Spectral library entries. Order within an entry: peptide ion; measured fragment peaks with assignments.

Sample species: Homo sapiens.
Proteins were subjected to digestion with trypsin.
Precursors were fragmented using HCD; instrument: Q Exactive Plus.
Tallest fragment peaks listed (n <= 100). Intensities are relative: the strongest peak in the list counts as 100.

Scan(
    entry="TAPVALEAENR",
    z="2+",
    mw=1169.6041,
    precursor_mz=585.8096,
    x=[101.071, 101.107, 102.055, 110.071, 112.087, 120.081, 129.066, 129.102, 130.086, 133.086, 136.076, 141.102, 143.118, 145.097, 147.113, 158.092, 165.102, 169.097, 169.133, 173.092, 173.128, 175.119, 185.128, 186.090, 197.128, 199.180, 201.123, 213.086, 215.139, 226.155, 227.175, 231.115, 235.144, 240.134, 249.123, 252.133, 255.145, 258.145, 259.112, 268.165, 270.144, 272.136, 276.134, 276.159, 277.118, 289.161, 304.161, 310.176, 351.202, 353.254, 369.212, 381.250, 418.204, 422.240, 423.222, 430.187, 433.205, 480.245, 489.241, 499.766, 503.257, 505.236, 510.292, 514.261, 553.778, 561.745, 568.273, 570.262, 577.771, 581.290, 600.272, 612.297, 618.283, 641.300, 689.844, 692.319, 710.336, 712.337, 731.367, 741.345, 749.347, 762.344, 785.379, 795.374, 802.263, 802.404, 843.474, 844.456, 849.412, 857.405, 859.375, 896.416, 901.472, 910.396, 978.450, 986.446, 998.526, 1011.445, 1025.456, 1043.465],
    intensity=[9, 2, 8, 6, 2, 48, 3, 35, 11, 4, 11, 2, 2, 20, 17, 3, 2, 3, 72, 10, 3, 18, 3, 4, 39, 7, 2, 2, 2, 2, 2, 4, 4, 4, 22, 2, 3, 7, 3, 29, 5, 3, 2, 2, 13, 19, 6, 7, 2, 4, 2, 4, 5, 2, 2, 2, 4, 4, 21, 11, 3, 3, 3, 3, 2, 2, 5, 6, 3, 5, 3, 2, 39, 4, 2, 2, 3, 4, 35, 2, 3, 2, 3, 4, 2, 100, 2, 6, 3, 4, 2, 3, 25, 3, 3, 2, 22, 5, 3, 12],
    assignment=["", "", "imm. E", "", "imm. R-NH3", "", "", "", "", "", "", "", "", "a2", "", "y1-NH3", "", "", "", "b2", "", "y1", "", "", "", "", "", "", "", "", "", "", "", "", "", "b3-H2O", "", "", "", "int APV", "b3", "y2-NH3", "", "", "", "y2", "", "", "b4-H2O", "", "b4", "int PVAL", "y3", "b5-H2O", "", "", "", "", "y4", "y9^2+", "", "", "int PVALE", "", "", "", "", "", "", "", "y5-H2O", "", "y5", "", "", "", "", "", "y6", "", "", "", "y7-NH3", "", "", "y7", "", "", "", "", "", "", "y8", "", "", "", "y9", "", "", ""]
)
How sure: 0.99

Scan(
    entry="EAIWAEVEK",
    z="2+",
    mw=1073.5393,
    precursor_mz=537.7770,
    x=[102.055, 110.071, 112.076, 113.071, 120.081, 126.091, 126.312, 126.701, 127.087, 129.066, 129.102, 130.065, 130.086, 131.081, 132.080, 136.075, 139.221, 141.066, 141.102, 147.102, 147.113, 155.081, 155.118, 157.133, 159.078, 159.091, 159.112, 170.060, 173.092, 173.128, 175.106, 175.119, 183.076, 183.112, 187.087, 187.107, 187.143, 188.139, 197.128, 201.087, 201.123, 201.139, 209.091, 210.086, 213.104, 214.131, 215.139, 224.139, 225.123, 226.119, 229.118, 230.127, 232.128, 235.108, 240.134, 241.154, 243.134, 244.074, 258.123, 258.146, 260.196, 261.155, 268.165, 272.174, 276.155, 296.160, 299.061, 300.062, 300.156, 371.206, 372.681, 374.240, 375.222, 384.861, 387.165, 399.657, 407.139, 409.721, 429.196, 451.124, 454.246, 458.235, 469.207, 482.243, 486.245, 504.264, 521.307, 575.303, 617.355, 619.308, 636.336, 642.352, 666.222, 706.348, 729.579, 749.406, 761.382, 763.370, 874.453, 1108.808],
    intensity=[25, 12, 14, 7, 9, 7, 4, 3, 4, 7, 39, 6, 25, 8, 7, 13, 5, 4, 15, 4, 45, 17, 20, 11, 8, 89, 4, 8, 44, 11, 6, 13, 26, 9, 10, 21, 5, 6, 16, 66, 19, 4, 6, 6, 4, 5, 22, 4, 5, 6, 15, 7, 12, 5, 8, 6, 6, 6, 13, 22, 6, 15, 14, 12, 26, 5, 10, 11, 15, 5, 23, 6, 30, 4, 34, 4, 4, 5, 6, 4, 5, 5, 6, 16, 15, 29, 10, 84, 4, 4, 23, 13, 4, 6, 5, 4, 100, 5, 11, 4],
    assignment=["a1", "", "", "", "", "", "", "", "", "", "y1-H2O", "", "y1-NH3", "", "", "", "", "", "", "", "y1", "", "", "", "", "imm. W", "", "", "a2", "", "", "", "b2-H2O", "", "", "", "", "", "", "b2", "int EV-CO", "", "", "", "", "", "", "", "", "", "int EV", "int WA-CO", "", "", "", "", "", "", "int WA", "y2-H2O", "", "", "", "", "y2", "b3-H2O", "", "", "int AEV", "int AIW", "y6-NH3^2+", "", "y3", "", "int WAE", "", "", "", "int AEVE", "", "", "", "", "b4-H2O", "", "y4", "", "y5", "", "", "", "", "", "", "", "", "y6", "", "", ""]
)
How sure: 0.99